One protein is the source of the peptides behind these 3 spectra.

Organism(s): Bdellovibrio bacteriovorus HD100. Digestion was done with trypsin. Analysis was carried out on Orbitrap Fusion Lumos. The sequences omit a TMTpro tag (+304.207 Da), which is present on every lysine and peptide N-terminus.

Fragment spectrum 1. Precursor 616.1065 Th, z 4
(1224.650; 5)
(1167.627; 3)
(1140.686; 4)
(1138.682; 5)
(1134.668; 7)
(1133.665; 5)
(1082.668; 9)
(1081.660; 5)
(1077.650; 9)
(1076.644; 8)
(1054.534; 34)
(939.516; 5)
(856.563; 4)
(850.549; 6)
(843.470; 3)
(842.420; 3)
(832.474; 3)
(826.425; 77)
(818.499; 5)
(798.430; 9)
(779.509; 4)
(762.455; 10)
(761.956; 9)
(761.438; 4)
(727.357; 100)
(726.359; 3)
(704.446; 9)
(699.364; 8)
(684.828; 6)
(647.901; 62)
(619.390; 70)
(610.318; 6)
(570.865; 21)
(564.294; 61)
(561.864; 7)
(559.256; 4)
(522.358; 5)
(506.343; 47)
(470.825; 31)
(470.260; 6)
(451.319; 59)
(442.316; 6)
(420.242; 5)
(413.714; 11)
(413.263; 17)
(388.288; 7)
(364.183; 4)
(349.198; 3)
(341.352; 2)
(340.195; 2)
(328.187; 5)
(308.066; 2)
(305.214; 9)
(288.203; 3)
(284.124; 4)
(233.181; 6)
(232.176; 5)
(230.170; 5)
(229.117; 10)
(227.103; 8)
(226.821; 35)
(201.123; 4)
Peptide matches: {"GSDYVIDLGPEAGKK": 0.99}
Annotation:
int ID-CO 201.123
int PE 227.103
int ID 229.117
int GPE 284.124
whole tag 305.214
int VID 328.187
y6 3+ 413.263
y2 2+ 442.316
y1 451.319
y3 2+ 470.825
y4 2+ 506.343
y5-H2O 2+ 561.864
b3 564.294
y5 2+ 570.865
y6 2+ 619.390
y7 2+ 647.901
a4 699.364
y8 2+ 704.446
b4 727.357
y9 2+ 761.956
y9 2+ M+1 762.455
a5 798.430
y10 2+ 818.499
b5 826.425
b6 939.516
b7 1054.534
b8 1167.627
b9 1224.650

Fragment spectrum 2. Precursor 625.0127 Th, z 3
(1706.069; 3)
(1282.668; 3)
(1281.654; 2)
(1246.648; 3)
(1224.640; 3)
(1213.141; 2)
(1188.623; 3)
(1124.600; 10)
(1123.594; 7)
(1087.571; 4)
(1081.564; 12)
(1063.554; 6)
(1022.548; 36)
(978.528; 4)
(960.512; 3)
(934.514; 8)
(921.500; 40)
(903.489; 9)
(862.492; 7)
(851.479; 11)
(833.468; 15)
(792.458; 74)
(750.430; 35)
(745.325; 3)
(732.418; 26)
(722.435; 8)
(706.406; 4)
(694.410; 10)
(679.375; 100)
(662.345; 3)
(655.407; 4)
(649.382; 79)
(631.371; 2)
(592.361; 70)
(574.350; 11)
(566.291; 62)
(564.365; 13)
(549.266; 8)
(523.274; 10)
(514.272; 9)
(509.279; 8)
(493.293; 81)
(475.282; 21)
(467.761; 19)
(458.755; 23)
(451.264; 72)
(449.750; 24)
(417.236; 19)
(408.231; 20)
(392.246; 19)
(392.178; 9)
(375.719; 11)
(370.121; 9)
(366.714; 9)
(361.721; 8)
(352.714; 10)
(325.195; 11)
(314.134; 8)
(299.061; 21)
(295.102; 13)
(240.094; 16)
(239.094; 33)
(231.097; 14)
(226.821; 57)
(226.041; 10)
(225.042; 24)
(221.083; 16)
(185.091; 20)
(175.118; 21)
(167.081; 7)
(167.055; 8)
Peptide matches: {"STVGTTTEIIDYLR": 0.99}
Annotation:
y1 175.118
int TE 231.097
int IDY 392.178
b1 392.246
y3 451.264
b2-H2O 475.282
b2 493.293
y4-NH3 549.266
a3 564.365
y4 566.291
b3-H2O 574.350
b3 592.361
b4-H2O 631.371
b4 649.382
y5-NH3 662.345
y5 679.375
a5 722.435
b5-H2O 732.418
b5 750.430
y6 792.458
b6-H2O 833.468
b6 851.479
y7-H2O 903.489
y7 921.500
b7-H2O 934.514
y8 1022.548
b8-H2O 1063.554
b8 1081.564
y9 1123.594
y9 M+1 1124.600
y10 1224.640
y11 1281.654
y11 M+1 1282.668

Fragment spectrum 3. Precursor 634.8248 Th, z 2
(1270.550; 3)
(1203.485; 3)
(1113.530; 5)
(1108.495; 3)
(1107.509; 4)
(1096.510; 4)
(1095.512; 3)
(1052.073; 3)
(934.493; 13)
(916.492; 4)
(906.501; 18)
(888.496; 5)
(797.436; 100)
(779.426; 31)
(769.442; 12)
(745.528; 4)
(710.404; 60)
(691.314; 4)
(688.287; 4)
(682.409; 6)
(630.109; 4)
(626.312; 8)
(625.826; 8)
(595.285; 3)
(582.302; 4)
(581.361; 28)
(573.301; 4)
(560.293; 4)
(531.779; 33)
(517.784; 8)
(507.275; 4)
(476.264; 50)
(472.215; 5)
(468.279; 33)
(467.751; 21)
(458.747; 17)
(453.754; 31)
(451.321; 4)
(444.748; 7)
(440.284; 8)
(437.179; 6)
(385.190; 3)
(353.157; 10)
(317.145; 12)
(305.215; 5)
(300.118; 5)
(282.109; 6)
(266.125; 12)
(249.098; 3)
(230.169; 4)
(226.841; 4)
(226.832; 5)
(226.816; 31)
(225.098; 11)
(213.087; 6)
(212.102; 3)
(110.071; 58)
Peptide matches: {"YIESHQTS": 0.99}
Annotation:
immonium H 110.071
int SH 225.098
int HQ 266.125
whole tag 305.215
y3-H2O 317.145
int SHQ 353.157
a1 440.284
b5-H2O 2+ 458.747
b5 2+ 467.751
b1 468.279
y4 472.215
b6 2+ 531.779
b7-H2O 2+ 573.301
b2 581.361
b7 2+ 582.302
parent-NH3 2+ 626.312
a3 682.409
y6 688.287
b3 710.404
a4 769.442
b4-H2O 779.426
b4 797.436
a5 906.501
b5-H2O 916.492
b5 934.493

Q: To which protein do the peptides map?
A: UvrABC system protein A (uvrA, Q6MRC9).

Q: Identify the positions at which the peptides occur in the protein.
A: STVGTTTEIIDYLR (96-109), GSDYVIDLGPEAGKK (933-947), YIESHQTS (975-982).

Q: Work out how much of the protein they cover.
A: covered=37; length=982 residues; coverage=4%